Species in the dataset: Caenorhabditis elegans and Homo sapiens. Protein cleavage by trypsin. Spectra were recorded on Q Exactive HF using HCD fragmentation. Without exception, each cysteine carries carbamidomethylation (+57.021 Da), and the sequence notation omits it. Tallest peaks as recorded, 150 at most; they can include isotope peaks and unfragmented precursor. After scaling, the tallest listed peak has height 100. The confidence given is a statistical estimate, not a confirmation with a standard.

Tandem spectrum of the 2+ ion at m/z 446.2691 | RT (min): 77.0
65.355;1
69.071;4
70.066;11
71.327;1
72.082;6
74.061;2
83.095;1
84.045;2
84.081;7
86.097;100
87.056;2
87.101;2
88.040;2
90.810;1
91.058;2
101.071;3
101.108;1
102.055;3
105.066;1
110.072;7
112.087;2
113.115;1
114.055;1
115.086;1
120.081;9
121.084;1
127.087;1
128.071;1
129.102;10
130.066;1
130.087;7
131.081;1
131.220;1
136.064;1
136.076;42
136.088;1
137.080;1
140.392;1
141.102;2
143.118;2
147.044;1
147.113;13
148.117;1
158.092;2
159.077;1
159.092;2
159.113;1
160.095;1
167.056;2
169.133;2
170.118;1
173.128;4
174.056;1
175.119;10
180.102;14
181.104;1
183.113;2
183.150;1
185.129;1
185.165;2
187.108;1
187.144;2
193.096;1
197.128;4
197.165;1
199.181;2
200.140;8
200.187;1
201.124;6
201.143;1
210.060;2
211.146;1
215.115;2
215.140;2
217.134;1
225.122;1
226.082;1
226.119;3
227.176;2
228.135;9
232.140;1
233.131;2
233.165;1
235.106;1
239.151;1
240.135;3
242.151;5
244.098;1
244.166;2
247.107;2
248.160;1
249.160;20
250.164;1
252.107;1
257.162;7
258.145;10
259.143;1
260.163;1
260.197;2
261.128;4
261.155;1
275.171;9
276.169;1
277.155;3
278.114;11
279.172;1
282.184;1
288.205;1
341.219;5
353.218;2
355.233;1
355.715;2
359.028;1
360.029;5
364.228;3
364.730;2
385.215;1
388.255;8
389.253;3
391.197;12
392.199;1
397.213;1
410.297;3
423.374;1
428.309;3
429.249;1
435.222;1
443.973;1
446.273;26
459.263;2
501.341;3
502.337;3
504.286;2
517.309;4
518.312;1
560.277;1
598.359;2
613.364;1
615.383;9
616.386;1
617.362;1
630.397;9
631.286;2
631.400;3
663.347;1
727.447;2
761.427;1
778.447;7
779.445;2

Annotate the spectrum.
147.113 [y1], 275.171 [y2], 388.255 [y3], 501.341 [y4], 615.383 [y5], 778.447 [y6], 277.155 [b2], 391.197 [b3], 504.286 [b4], 617.362 [b5], 129.102 [y1-H2O], 130.087 [y1-NH3], 257.162 [y2-H2O], 258.145 [y2-NH3], 598.359 [y5-NH3], 761.427 [y6-NH3], 259.143 [b2-H2O], 249.160 [a2], 199.181 [internal LL-CO], 200.140 [internal NL-CO], 227.176 [internal LL], 228.135 [internal NL], 242.151 [internal LQ], 278.114 [internal YN], 341.219 [internal NLL], 355.233 [internal LLQ], 84.045 [imm(Q-NH3)], 84.081 [imm(K-NH3)], 86.097 [imm(L/I)], 87.056 [imm(N)], 101.071 [imm(Q)], 101.108 [imm(K)], 136.076 [imm(Y)], 87.101 [imm(L/I) isotope], 137.080 [imm(Y) isotope], 148.117 [y1 isotope], 201.143 [internal NL-CO isotope], 250.164 [a2 isotope], 392.199 [b3 isotope], 616.386 [y5 isotope], 779.445 [y6 isotope]

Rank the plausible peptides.
IYNLLQK [0.99]

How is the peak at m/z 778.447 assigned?
At m/z 778.447: y6, corresponding to the last 6 residues (YNLLQK), charge 1+.

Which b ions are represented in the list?
b2, b3, b4 and b5.